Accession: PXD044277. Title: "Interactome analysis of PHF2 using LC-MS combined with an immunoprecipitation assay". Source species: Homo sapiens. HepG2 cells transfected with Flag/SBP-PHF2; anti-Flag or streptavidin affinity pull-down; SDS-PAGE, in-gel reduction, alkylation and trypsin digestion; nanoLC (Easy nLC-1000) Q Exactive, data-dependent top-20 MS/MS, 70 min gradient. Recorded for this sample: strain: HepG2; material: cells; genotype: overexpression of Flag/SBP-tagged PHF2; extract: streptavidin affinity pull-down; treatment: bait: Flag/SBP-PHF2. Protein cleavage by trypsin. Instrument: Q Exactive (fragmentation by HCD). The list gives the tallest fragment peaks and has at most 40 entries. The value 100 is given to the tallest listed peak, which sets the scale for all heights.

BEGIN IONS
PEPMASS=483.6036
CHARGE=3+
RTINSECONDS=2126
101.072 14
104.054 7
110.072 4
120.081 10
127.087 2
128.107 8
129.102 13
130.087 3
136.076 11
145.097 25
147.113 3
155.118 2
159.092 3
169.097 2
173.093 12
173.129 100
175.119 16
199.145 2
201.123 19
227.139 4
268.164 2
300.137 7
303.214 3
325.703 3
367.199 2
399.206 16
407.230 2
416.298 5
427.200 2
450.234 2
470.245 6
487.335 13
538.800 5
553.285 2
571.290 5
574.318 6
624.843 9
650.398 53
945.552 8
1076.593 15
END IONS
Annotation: {"175.119": "y1", "303.214": "y2", "416.298": "y3", "487.335": "y4", "650.398": "y5", "325.703": "y5++", "945.552": "y8", "1076.593": "y9", "538.800": "y9++", "574.318": "y10++", "624.843": "y11++", "201.123": "b2", "173.129": "a2", "145.097": "int. TA-CO", "173.093": "int. TA", "199.145": "int. VV", "427.200": "int. MD[Dehydrated]VV", "104.054": "immonium M", "136.076": "immonium Y"}
ID: TVTAMD[Dehydrated]VVYALKR [85%] or something unlisted [15%]
Chemical formula: C65H109N17O18S | Calculated mass: 1447.7857 Da | Share of listed intensity explained: 74% | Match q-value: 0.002 | Protein: Histone H4 (H4C1, P62805) | Protein positions: 81-93